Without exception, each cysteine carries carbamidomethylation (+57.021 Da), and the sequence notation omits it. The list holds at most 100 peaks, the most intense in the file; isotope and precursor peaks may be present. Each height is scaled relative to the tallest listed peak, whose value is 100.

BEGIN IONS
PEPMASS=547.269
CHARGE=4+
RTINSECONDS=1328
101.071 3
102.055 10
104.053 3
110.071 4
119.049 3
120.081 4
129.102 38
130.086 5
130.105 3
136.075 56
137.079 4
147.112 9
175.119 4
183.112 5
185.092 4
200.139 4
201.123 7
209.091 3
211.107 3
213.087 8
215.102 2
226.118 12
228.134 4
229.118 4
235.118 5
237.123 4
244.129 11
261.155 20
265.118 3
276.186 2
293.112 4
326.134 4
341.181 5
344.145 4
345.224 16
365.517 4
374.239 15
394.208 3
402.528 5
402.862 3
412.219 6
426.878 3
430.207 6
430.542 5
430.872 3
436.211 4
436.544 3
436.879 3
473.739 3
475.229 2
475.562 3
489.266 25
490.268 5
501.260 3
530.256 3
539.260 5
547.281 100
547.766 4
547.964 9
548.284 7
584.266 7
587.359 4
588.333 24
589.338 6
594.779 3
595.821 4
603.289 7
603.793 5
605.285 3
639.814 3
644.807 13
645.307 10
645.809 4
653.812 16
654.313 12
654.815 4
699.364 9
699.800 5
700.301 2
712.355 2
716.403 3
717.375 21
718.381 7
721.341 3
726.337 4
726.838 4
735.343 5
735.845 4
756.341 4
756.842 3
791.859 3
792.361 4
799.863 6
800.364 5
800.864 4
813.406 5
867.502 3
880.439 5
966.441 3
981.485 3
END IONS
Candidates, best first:
1. PDKAGDKPHMQTYEVDLNK	0.99
Modified residues: none; Formula: C94H148N26O32S; Calculated mass: 2185.0474 Da; Matched intensity: 69%; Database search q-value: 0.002; Cleavage: one end was not made by the enzyme
Labelled peaks: y1 (147.112), y2 (261.155), y3 (374.239), y4 (489.266), y5 (588.333), y6 (717.375), y7 (880.439), y8 (981.485), b2 (213.087), b3 (341.181), b4 (412.219), b6 (584.266), b7 (712.355), b9++ (473.739), b10++ (539.260), b11++ (603.289), b11+++ (402.528), b12++ (653.812), b12+++ (436.211), b13++ (735.343), b14++ (799.863), y1-H2O (129.102), y1-NH3 (130.086), y2-NH3 (244.129), y6-H2O (699.364), b4-H2O (394.208), b5-H2O++ (226.118), b10-H2O++ (530.256), b11-NH3++ (594.779), b12-H2O++ (644.807), b13-H2O++ (726.337), a2 (185.092), KA internal (200.139), EV-CO internal (201.123), EV-H2O internal (211.107), VD internal (215.102), LN internal (228.134), EV internal (229.118), PH internal (235.118), TY-CO internal (237.123), TY internal (265.118), YE internal (293.112), EVD-H2O internal (326.134), EVD internal (344.145), Q immonium (101.071), E immonium (102.055), M immonium (104.053), H immonium (110.071), Y immonium (136.075), y1-H2O 13C (130.105), Y immonium 13C (137.079), b11+++ 13C (402.862), b12+++ 13C (436.544), b12+++ 13C2 (436.879), y4 13C (490.268), y5 13C (589.338), b11++ 13C (603.793), b12-H2O++ 13C (645.307), b12-H2O++ 13C2 (645.809), b12++ 13C (654.313), b12++ 13C2 (654.815), y6 13C (718.381), b13-H2O++ 13C (726.838), b13++ 13C (735.845), b14++ 13C (800.364), b14++ 13C2 (800.864)

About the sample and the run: Sampled organism(s): Homo sapiens. Sample conditions: material: right atrium biopsy; clinical group: mitral valve regurgitation; fraction: 11. The peptides come from proteins digested with trypsin. Instrument = Q Exactive; fragmentation = HCD.